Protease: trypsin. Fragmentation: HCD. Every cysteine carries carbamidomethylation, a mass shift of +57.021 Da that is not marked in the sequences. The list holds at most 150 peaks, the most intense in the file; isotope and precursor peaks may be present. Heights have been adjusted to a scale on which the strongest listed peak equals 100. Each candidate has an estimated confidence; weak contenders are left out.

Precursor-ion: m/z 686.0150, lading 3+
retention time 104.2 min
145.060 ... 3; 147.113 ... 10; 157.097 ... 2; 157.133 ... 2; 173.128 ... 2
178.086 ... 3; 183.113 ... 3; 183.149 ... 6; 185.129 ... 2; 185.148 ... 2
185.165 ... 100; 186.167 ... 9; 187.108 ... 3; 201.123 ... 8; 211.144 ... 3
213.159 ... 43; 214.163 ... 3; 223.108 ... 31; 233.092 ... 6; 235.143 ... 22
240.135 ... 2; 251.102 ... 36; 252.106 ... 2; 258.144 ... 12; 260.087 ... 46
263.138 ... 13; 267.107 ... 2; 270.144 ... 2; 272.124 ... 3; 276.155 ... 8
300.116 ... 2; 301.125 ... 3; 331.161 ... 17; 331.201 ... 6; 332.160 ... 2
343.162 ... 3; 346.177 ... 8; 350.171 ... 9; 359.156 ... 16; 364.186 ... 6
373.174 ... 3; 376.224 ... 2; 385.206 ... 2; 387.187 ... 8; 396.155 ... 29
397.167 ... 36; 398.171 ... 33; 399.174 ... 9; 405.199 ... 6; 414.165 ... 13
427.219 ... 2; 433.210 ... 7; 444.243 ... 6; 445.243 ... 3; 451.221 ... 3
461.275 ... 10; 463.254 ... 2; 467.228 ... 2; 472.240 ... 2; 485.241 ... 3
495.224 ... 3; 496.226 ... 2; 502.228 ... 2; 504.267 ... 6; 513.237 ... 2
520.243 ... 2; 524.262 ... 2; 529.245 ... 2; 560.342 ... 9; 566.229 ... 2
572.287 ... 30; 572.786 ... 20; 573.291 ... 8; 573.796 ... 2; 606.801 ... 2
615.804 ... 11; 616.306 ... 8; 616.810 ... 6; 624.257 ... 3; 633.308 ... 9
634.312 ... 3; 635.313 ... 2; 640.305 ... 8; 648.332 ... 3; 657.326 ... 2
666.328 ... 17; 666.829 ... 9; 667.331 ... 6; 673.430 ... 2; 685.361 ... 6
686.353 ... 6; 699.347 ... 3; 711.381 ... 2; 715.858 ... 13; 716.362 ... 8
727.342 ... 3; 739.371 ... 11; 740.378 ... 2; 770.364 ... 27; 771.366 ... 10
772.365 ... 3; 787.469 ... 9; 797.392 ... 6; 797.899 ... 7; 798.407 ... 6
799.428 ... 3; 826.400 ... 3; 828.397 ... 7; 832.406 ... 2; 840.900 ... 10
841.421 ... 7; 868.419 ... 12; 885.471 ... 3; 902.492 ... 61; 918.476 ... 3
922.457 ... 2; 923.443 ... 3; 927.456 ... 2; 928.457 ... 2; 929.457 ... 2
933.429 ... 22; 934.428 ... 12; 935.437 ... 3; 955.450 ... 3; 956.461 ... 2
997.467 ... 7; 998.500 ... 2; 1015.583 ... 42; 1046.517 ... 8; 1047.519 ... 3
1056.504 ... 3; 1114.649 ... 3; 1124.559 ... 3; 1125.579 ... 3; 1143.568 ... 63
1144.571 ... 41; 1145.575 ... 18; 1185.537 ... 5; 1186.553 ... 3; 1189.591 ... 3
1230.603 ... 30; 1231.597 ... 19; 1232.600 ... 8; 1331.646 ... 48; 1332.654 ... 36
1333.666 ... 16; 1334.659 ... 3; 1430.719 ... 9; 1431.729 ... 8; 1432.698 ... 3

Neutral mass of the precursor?
Result 2055.023 Da; calc: (m/z − 1.00728) × 3.

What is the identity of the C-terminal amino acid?
K = lysine.

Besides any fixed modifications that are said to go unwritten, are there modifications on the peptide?
No, none to report.

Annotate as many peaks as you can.
y1 = 147.113 | y2 = 276.155 | y3 = 405.199 | y4 = 504.267 | y5 = 633.308 | y6 = 770.364 | y7 = 933.429 | y8 = 1046.517 | y9 = 1143.568 | y9 2+ = 572.287 | y10 = 1230.603 | y10 2+ = 615.804 | y11 = 1331.646 | y11 2+ = 666.328 | y12 = 1430.719 | y12 2+ = 715.858 | y13 2+ = 797.392 | b2 = 213.159 | b3 = 376.224 | b4 = 463.254 | y2-H2O = 258.144 | y3-H2O = 387.187 | y10-H2O 2+ = 606.801 | y11-H2O 2+ = 657.326 | a2 = 185.165 | int. VT-CO = 173.128 | int. VT-H2O = 183.113 | int. PL-CO = 183.149 | int. VT = 201.123 | int. PL = 211.144 | int. YS-CO = 223.108 | int. YS-H2O = 233.092 | int. VY-CO = 235.143 | int. YS = 251.102 | int. VY = 263.138 | int. HE = 267.107 | int. VYS-H2O = 332.160 | int. YVT-H2O = 346.177 | int. VYS = 350.171 | int. YVT = 364.186 | int. VTSP = 385.206 | int. YSY-H2O = 396.155 | int. YSY = 414.165 | int. SYVT = 451.221 | int. VYSY = 513.237 | int. PLYHE = 640.305 | a2 M+1 = 186.167 | b2 M+1 = 214.163 | int. YS M+1 = 252.106 | y9 2+ M+1 = 572.786 | y9 2+ M+2 = 573.291 | y9 2+ M+3 = 573.796 | y10 2+ M+1 = 616.306 | y10 2+ M+2 = 616.810 | y5 M+1 = 634.312 | y5 M+2 = 635.313 | y11 2+ M+1 = 666.829 | y11 2+ M+2 = 667.331 | y12 2+ M+1 = 716.362 | y6 M+1 = 771.366 | y6 M+2 = 772.365 | y13 2+ M+1 = 797.899 | y13 2+ M+2 = 798.407 | y7 M+1 = 934.428 | y7 M+2 = 935.437 | y8 M+1 = 1047.519 | y9 M+1 = 1144.571 | y9 M+2 = 1145.575 | y10 M+1 = 1231.597 | y10 M+2 = 1232.600 | y11 M+1 = 1332.654 | y11 M+2 = 1333.666 | y11 M+3 = 1334.659 | y12 M+1 = 1431.729

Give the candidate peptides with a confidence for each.
LVYSYVTSPLYHEVEEK
Match confidence: confident, 99%
Lower-ranked matches: n/a

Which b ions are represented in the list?
b2, b3 and b4.

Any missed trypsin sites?
It has none.

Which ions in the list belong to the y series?
y1, y2, y3, y4, y5, y6, y7, y8, y9, y10, y11, y12 and y13.

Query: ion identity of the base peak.
The peak at m/z 185.165 is assigned to a2, which represents the first 2 residues (LV), charge 1+, minus CO.